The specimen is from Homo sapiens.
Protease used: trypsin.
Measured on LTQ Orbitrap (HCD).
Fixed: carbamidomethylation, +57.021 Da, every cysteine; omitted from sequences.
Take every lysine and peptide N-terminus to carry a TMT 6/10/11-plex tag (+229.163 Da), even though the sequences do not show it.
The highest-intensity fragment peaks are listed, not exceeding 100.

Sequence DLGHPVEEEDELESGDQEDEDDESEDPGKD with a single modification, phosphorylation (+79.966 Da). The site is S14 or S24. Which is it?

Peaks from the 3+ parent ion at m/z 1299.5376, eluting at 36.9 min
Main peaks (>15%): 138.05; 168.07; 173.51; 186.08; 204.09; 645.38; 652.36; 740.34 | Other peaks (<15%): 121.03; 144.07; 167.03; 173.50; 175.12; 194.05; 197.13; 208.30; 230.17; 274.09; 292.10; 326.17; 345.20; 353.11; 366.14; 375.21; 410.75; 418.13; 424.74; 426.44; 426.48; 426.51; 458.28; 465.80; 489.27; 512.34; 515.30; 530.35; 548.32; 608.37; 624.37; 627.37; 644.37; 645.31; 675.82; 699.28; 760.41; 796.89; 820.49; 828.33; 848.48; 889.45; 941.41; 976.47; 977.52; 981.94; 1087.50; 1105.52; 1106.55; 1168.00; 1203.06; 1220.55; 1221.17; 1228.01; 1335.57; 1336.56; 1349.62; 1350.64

S14 carries the modification: DLGHPVEEEDELES[Phospho]GDQEDEDDESEDPGKD. Placement on S14 fits y7 at 976.47, y8 at 1105.52 and y9 at 1220.55; placement on S24 does not.

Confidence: 99%
Ions assigned: int. PV = 197.13, intact tag = 230.17, int. PVE = 326.17, b1 = 345.20, b5^2 = 375.21, b6^2 = 424.74, b2 = 458.28, b7^2 = 489.27, int. PGK = 512.34, b3 = 515.30, y3 = 548.32, a4 = 624.37, y4-18 = 627.37, y4 = 645.38, b4 = 652.36, b10^2 = 675.82, int. PVEEED = 699.28, b11^2 = 740.34, y5 = 760.41, b12^2 = 796.89, a6 = 820.49, b6 = 848.48, y6 = 889.45, y7 = 976.47, b7 = 977.52, b16-98^2 = 981.94, y8-18 = 1087.50, y8 = 1105.52, b19-98^2 = 1168.00, y9 = 1220.55, y10 = 1335.57, y10 13C = 1336.56, b10 = 1350.64